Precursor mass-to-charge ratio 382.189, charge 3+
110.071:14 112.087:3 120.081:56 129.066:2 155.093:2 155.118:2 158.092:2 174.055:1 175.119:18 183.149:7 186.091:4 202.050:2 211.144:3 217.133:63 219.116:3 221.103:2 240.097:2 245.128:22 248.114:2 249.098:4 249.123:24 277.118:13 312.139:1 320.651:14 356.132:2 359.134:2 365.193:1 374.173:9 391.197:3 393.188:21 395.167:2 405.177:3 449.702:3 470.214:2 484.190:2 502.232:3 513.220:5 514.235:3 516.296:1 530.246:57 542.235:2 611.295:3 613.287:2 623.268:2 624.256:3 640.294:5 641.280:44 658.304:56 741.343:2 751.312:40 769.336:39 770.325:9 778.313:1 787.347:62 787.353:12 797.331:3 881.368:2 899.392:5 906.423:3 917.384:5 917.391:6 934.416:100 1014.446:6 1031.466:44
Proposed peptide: LPFEQHW(diox)R 0.90
Modified residues: dioxidation on W7
Molecular formula: C53H73N15O14
Calculated monoisotopic mass: 1143.5461 Da
Matched intensity: 83%
Bond coverage: 7 of 7
Annotated peaks: y1+ 175.119, y2+ 393.188, y3+ 530.246, y4+ 658.304, y5+ 787.347, y6+ 934.416, y7+ 1031.466, b2+ 211.144, y1-NH3+ 158.092, y3-NH3+ 513.220, y4-H2O+ 640.294, y4-NH3+ 641.280, y5-H2O+ 769.336, y5-NH3+ 770.325, y6-NH3+ 917.391, y7-NH3+ 1014.446, a2+ 183.149, int. PF-CO 217.133, int. PF 245.128, int. FE-CO 249.123, int. FE 277.118, int. HW(diox) 356.132, int. PFE 374.173, int. EQH 395.167, int. FEQ 405.177, int. QHW(diox) 484.190, int. PFEQ 502.232, int. FEQH 542.235, imm(H) 110.071, imm(R-NH3) 112.087, imm(F) 120.081

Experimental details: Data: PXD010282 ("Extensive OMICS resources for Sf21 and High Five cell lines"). Organisms in this study: Spodoptera frugiperda and Trichoplusia ni. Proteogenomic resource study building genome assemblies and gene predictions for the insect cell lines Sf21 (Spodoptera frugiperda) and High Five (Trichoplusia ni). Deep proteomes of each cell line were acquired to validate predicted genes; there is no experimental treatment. Recorded for this sample: strain: Sf21; material: cells; extract: tryptic peptides, high pH reversed-phase prefractionated; method: MaxQuant Andromeda peak list, HCD FTMS. Enzymatic digestion was performed using trypsin. Note that fragments of known charge are reported as if singly charged.